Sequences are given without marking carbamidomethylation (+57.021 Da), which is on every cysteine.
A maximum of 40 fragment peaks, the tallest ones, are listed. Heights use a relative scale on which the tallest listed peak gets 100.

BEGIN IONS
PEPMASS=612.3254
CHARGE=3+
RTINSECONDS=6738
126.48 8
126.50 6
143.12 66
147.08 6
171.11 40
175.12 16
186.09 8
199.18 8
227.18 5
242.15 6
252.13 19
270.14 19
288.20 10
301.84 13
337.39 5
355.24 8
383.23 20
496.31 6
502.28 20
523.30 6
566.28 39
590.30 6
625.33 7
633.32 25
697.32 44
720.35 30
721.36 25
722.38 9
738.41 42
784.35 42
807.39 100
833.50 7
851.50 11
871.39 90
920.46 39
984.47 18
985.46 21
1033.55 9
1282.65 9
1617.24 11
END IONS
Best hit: GLANPTALLLSSMMM[+15.9949]LR
Probability: 0.65
Other candidates: GLANPTALLLSSMM[+15.9949]MLR (confidence 0.30)
Source protein: Isocitrate dehydrogenase [NAD] subunit 2, mitochondrial (SMACR_00855, A0A8S9A8N9)
Precursor neutral mass: 1833.954 Da
Peak annotations for the first candidate: [(143.12, "a2"), (171.11, "b2"), (175.12, "y1"), (186.09, "internal AN"), (199.18, "internal LL-CO"), (227.18, "internal LL"), (242.15, "b3"), (252.13, "internal PTA-H2O"), (270.14, "internal PTA"), (288.20, "y2"), (383.23, "internal PTAL"), (502.28, "y4-CH4SO"), (566.28, "y4"), (625.33, "b7"), (633.32, "y5-CH4SO"), (697.32, "y5"), (720.35, "y6-CH4SO"), (738.41, "b8"), (784.35, "y6"), (807.39, "y7-CH4SO"), (833.50, "b9-H2O"), (851.50, "b9"), (871.39, "y7"), (984.47, "y8"), (1033.55, "y9-CH4SO")]

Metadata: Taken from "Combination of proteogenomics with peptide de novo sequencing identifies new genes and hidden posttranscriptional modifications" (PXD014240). Derived from Sordaria macrospora. The sample: strain: R19027 (wild type); genotype: wild type; genome: PRJNA391581; material: mycelium; time: 7 days; medium: BMM liquid medium; method: trypsin digestion, pH 8. Digested with trypsin.